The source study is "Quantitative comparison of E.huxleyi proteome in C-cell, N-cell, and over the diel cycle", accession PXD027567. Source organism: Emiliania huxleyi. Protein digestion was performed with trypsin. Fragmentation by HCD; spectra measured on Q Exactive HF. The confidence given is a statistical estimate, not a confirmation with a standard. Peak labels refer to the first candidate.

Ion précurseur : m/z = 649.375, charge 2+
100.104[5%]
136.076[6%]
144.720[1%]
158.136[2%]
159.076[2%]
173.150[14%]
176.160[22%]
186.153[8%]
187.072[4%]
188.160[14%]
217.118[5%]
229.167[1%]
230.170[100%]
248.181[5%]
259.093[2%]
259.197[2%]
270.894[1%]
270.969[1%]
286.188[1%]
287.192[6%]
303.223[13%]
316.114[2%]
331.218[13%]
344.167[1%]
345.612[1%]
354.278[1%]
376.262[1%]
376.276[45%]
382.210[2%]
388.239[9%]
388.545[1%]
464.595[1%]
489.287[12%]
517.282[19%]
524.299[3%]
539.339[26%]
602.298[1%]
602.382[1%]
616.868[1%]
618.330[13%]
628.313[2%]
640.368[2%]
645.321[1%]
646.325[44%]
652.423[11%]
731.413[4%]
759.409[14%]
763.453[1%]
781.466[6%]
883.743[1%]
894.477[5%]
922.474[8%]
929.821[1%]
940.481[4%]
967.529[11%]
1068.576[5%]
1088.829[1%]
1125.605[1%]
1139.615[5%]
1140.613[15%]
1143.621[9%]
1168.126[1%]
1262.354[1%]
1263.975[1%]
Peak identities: y1 = 376.276 | y2 = 539.339 | y3 = 652.423 | y4 = 781.466 | y6 = 967.529 | b1 = 331.218 | b2 = 388.239 | b3 = 517.282 | b4 = 646.325 | b5 = 759.409 | b6 = 922.474 | y4-H2O = 763.453 | b4-H2O = 628.313 | a1 = 303.223 | a3 = 489.287 | a4 = 618.330 | a5 = 731.413 | a6 = 894.477 | precursor-H2O²⁺ = 640.368 | internal GE-CO = 159.076 | internal GE = 187.072 | internal EE = 259.093 | internal GEE = 316.114 | immonium Y = 136.076 | tag ion = 230.170
Best hit: (+229.16)-TGEELYK(+229.16)
Est. probability: 0.99
Theoretical neutral mass: 1296.7331 Da | Explained intensity: 71% | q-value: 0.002